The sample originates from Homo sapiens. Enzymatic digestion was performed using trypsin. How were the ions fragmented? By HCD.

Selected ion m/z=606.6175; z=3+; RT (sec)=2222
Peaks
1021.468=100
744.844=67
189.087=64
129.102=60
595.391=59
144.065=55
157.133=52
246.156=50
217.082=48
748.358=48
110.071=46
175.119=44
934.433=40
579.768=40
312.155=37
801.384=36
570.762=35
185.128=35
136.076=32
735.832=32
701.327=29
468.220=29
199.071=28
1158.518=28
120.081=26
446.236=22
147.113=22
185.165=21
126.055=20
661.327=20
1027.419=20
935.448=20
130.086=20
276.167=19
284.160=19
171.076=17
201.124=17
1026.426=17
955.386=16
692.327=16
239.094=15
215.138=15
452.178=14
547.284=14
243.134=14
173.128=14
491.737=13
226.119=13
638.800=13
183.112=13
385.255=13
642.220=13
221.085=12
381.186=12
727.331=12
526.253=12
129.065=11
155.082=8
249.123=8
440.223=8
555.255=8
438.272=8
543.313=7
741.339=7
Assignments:
y1 +R 175.119
y2 +A 246.156
y4 +AE 446.236
y6 +SQ 661.327
y7 +S 748.358
y8 +W 934.433
y9 +S 1021.468
y10 +H 1158.518
y10++ 579.768
y13++ +SGV 701.327
y14++ +S 744.844
y15++ +L 801.384
b2 +DT 217.082
y10-H2O++ 570.762
y13-H2O++ 692.327
y14-H2O++ 735.832
b2-H2O 199.071
b3-H2O 312.155
a2 189.087
int. LS-CO 173.128
int. LS-H2O 183.112
int. LS 201.124
int. TL 215.138
int. SGVH 381.186
Imm-H 110.071
Top candidate: DTLSSGVHSWSSQAEAR
Assignment confidence: high
Other candidates: none close
PTMs: none; Formula: C75H116N24O29; Monoisotopic mass: 1816.8340 Da; Precursor error: -1.8 ppm; Share of listed intensity explained: 54%; Protein: Mitogen-activated protein kinase kinase kinase 14 (MAP3K14, Q99558); Residues: 822-838; Protein's organism: Homo sapiens; Measured neutral mass: 1816.831 Da